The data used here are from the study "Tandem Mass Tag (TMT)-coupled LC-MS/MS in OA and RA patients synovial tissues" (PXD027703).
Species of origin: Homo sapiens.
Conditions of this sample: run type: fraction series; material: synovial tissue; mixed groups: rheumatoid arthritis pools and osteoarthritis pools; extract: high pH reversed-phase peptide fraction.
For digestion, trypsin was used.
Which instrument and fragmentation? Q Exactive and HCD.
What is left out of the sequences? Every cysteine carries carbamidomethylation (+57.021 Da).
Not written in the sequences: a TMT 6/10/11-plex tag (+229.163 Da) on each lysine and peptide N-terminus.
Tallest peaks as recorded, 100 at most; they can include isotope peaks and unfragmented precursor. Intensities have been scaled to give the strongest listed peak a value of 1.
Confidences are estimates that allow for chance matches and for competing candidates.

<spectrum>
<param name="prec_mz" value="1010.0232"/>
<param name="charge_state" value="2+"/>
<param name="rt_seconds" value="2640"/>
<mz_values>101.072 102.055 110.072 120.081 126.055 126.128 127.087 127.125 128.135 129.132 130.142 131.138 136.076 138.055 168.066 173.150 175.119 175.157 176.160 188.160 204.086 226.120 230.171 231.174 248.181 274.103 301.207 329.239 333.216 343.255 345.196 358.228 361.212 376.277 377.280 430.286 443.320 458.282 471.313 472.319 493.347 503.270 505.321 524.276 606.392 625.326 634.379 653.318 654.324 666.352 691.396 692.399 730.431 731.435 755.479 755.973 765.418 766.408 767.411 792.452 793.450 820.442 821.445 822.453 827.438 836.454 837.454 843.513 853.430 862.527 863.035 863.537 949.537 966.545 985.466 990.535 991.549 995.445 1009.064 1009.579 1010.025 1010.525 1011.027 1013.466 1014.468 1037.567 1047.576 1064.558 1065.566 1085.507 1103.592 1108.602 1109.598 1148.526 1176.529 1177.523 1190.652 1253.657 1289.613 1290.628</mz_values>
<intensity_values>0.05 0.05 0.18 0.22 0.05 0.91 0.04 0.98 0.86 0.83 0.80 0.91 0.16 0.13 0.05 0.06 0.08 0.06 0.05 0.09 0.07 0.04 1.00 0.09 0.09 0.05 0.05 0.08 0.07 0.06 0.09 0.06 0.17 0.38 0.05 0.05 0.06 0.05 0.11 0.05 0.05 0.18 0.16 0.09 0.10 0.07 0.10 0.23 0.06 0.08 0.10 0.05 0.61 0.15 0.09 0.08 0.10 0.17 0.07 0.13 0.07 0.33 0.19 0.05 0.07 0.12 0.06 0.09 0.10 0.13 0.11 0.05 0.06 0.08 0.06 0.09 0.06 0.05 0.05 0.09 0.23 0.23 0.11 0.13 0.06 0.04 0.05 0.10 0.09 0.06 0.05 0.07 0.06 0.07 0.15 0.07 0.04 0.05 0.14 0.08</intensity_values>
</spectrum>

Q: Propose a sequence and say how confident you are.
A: MYELSCYLPQEK
Confidence: near certain
Other candidates: none close

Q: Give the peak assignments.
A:
* 101.072 = imm(Q)
* 102.055 = imm(E)
* 126.128 = tag reporter
* 127.125 = tag reporter
* 128.135 = tag reporter
* 129.132 = tag reporter
* 130.142 = tag reporter
* 131.138 = tag reporter
* 136.076 = imm(Y)
* 230.171 = cleaved tag
* 231.174 = cleaved tag isotope
* 333.216 = a_1
* 361.212 = b_1
* 376.277 = y_1
* 377.280 = y_1 isotope
* 505.321 = y_2
* 524.276 = b_2
* 625.326 = a_3
* 653.318 = b_3
* 654.324 = b_3 isotope
* 730.431 = y_4
* 731.435 = y_4 isotope
* 766.408 = b_4
* 767.411 = b_4 isotope
* 843.513 = y_5
* 853.430 = b_5
* 985.466 = a_6
* 995.445 = b_6-H2O
* 1010.025 = parent 2+
* 1010.525 = parent 2+ isotope
* 1011.027 = parent 2+ 2nd isotope
* 1013.466 = b_6
* 1014.468 = b_6 isotope
* 1176.529 = b_7
* 1177.523 = b_7 isotope
* 1253.657 = y_8
* 1289.613 = b_8

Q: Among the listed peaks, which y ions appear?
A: y1, y2, y4, y5 and y8.